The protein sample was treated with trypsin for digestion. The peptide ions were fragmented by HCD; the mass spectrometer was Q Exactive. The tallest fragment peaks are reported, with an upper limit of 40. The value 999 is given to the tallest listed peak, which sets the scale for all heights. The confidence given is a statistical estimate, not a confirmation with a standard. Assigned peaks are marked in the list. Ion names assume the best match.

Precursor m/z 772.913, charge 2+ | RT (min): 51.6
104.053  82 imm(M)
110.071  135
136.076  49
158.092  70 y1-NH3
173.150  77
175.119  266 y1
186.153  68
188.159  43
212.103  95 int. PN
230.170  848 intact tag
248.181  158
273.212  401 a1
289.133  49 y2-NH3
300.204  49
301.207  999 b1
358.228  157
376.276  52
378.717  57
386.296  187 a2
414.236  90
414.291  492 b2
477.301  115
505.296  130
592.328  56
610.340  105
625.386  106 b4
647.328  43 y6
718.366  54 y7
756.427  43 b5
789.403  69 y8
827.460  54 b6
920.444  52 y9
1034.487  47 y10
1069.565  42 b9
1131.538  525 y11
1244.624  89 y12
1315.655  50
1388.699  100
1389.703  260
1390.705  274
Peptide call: [TMT6plex]-ALPNMAAGNVAMR (confidence 99%)
Formula: C62[13C]4H114N19[15N]O18S2
Theoretical neutral mass: 1543.8166 Da
Cleavages seen: 9 of 12
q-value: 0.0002
Order not fixed by the main ion series: G8-N9, V10-M12